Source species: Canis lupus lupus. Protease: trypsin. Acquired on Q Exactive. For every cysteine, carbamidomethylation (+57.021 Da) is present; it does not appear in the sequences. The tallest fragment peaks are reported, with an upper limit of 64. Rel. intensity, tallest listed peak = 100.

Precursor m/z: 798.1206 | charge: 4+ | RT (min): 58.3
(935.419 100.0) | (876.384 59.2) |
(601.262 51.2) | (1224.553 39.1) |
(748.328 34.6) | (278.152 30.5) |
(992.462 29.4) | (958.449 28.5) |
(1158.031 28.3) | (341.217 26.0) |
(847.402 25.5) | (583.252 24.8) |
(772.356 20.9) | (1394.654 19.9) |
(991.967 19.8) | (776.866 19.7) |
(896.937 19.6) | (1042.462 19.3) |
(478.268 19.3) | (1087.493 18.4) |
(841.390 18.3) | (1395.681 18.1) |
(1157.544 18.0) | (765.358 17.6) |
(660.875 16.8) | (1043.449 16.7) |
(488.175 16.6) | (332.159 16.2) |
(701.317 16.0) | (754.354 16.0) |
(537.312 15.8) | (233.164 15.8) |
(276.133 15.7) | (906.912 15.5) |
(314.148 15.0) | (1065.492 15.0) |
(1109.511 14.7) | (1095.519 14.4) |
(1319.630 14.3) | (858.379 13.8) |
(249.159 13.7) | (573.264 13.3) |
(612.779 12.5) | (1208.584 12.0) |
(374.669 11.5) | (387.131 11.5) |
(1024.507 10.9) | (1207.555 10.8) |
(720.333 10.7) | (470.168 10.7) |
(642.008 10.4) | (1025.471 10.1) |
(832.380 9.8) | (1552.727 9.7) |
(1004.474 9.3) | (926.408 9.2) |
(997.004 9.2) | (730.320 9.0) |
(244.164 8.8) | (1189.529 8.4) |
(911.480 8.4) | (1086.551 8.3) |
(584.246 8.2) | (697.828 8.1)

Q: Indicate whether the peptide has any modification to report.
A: Yes. To be listed: deamidation on N24.

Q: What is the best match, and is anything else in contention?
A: CPETLFQPSFIGMESAGIHETTYN(deam)SIMK
Est. probability: 95%
Runners-up: nothing close

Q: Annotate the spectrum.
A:
y17^2	935.42
b7	876.38
b5	601.26
y10	1224.55
b6	748.33
y2	278.15
y18^2 iso1	992.46
y8	958.45
b21-H2O^2	1158.03
b5-H2O	583.25
y12	1394.65
y18^2	991.97
y14^2	776.87
b9-H2O	1042.46
y4	478.27
y9	1087.49
y15^2	841.39
y21^2	1157.54
b9-NH3	1043.45
b4	488.18
int PSF	332.16
int FQ	276.13
y16^2	906.91
int PSF-H2O	314.15
y19^2	1065.49
y11-H2O	1319.63
b7-H2O	858.38
a5	573.26
y10^2	612.78
b3	387.13
a6	720.33
b4-H2O	470.17
y15-H2O^2	832.38
y14	1552.73
y17-H2O^2	926.41
b6-H2O	730.32
b10-H2O	1189.53
y12^2	697.83

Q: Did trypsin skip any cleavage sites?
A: No missed cleavages.